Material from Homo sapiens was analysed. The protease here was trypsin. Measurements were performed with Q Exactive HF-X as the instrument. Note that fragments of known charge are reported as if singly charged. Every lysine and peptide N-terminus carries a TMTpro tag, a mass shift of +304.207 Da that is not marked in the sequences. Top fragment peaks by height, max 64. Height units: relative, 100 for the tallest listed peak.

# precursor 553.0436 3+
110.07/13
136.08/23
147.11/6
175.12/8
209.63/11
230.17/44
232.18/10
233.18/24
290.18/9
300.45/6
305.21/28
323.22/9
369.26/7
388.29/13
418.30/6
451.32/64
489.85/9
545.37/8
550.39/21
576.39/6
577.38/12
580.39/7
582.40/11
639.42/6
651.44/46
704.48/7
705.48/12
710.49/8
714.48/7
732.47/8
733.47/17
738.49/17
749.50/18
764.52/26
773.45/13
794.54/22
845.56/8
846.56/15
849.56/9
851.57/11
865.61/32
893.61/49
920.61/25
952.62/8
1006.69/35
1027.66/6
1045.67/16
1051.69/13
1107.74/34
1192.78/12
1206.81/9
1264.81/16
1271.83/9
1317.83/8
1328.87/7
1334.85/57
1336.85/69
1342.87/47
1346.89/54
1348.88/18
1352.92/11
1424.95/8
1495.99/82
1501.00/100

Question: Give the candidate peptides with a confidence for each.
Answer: KGVITVK
Reliability: almost certain, 99%

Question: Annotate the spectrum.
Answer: 305.21 whole tag, 369.26 b1++, 451.32 y1, 545.37 b5-H2O++, 550.39 y2, 651.44 y3, 764.52 y4, 794.54 b2, 846.56 y5-NH3, 865.61 a3, 893.61 b3, 920.61 y6, 1006.69 b4, 1107.74 b5, 1206.81 b6

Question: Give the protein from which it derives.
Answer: 60 kDa heat shock protein, mitochondrial (HSPD1, P10809), residues 196 to 202.

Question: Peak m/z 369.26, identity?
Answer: That's b1++ at m/z 369.26, in other words the first residue (K), charge 2+.

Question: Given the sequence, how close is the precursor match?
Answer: From the calculated m/z, 553.0446, an error of -1.8 ppm follows.

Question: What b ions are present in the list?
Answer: b1, b2, b3, b4, b5 and b6.